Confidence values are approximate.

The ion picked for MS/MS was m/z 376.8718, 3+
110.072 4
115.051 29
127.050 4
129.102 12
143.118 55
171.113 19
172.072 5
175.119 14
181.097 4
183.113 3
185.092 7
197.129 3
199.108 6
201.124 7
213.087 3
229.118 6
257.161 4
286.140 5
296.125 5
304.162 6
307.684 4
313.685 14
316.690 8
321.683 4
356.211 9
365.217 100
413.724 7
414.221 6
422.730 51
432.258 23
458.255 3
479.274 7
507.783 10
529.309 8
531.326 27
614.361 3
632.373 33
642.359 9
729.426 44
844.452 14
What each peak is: 115.051 (b2); 143.118 (internal GI-CO); 171.113 (internal GI); 172.072 (b3); 175.119 (y1); 181.097 (internal PT-H2O); 183.113 (internal TV-H2O); 185.092 (internal DP-CO); 199.108 (internal PT); 201.124 (internal TV); 213.087 (internal DP); 229.118 (internal ID); 257.161 (y4-H2O^2); 286.140 (internal GID); 304.162 (y2); 307.684 (y5-H2O^2); 316.690 (y5^2); 356.211 (y6-H2O^2); 365.217 (y6^2); 413.724 (y7-H2O^2); 414.221 (y7-NH3^2); 422.730 (y7^2); 432.258 (y3); 479.274 (y8^2); 507.783 (y9^2); 531.326 (y4); 614.361 (y5-H2O); 632.373 (y5); 729.426 (y6); 844.452 (y7)
Candidate: GGGIDPTVKER [99%]
Monoisotopic mass: 1127.5935 Da | Precursor mass error: +0.1 ppm | Cleavages seen: 9 of 10 | From protein: Gem-associated protein 5 (GEMIN5, Q8TEQ6) | Residues: 274-284 | Organism: Homo sapiens | Precursor neutral mass: 1127.594 Da | Residues whose order the peaks leave open: none

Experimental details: Taxon: Homo sapiens. The sample: strain: HCC1937; material: cells; extract: HLA class I bound peptides (immunoprecipitation); method: Q Exactive. Fragmentation was done with HCD.